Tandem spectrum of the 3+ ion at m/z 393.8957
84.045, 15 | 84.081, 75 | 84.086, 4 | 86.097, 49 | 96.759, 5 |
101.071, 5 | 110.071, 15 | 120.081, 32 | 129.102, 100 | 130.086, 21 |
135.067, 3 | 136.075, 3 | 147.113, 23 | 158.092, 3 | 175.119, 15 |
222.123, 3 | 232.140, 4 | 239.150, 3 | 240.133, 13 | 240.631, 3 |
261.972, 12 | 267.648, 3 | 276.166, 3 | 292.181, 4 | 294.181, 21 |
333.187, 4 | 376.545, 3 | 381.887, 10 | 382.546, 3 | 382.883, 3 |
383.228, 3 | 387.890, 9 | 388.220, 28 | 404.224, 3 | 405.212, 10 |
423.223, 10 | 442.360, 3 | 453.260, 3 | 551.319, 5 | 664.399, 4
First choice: QKTGTLKEFK (prob. 0.99)
Precursor error: -0.6 ppm | Matched intensity: 81% | Bonds covered: 6 of 9 | Source protein: glycine hydroxymethyltransferase (TRIADDRAFT_53932, B3RMF1) | Location: 489-498 | Precursor neutral mass: 1178.665 Da
Matched peaks: 147.113 -> y1; 294.181 -> y2; 423.223 -> y3; 551.319 -> y4; 276.166 -> y4(2+); 664.399 -> y5; 383.228 -> y6(2+); 129.102 -> y1-H2O; 130.086 -> y1-NH3; 405.212 -> y3-H2O; 267.648 -> y4-NH3(2+); 453.260 -> y8-H2O(2+); 239.150 -> b2-H2O; 240.133 -> b2-NH3; 120.081 -> b2-H2O(2+); 101.071 -> a1; 387.890 -> p-H2O(3+); 388.220 -> p-NH3(3+); 84.045 -> imm. E-H2O; 84.081 -> imm. K-NH3; 86.097 -> imm. L/I

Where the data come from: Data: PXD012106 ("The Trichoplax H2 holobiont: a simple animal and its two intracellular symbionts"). Taxon: Trichoplax sp. H2. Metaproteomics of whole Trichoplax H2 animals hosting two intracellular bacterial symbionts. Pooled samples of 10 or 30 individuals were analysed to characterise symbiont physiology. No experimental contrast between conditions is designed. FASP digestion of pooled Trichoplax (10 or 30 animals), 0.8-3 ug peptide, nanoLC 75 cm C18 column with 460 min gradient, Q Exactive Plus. Sample details: material: whole animals. The proteins underwent trypsin digestion. These are HCD spectra.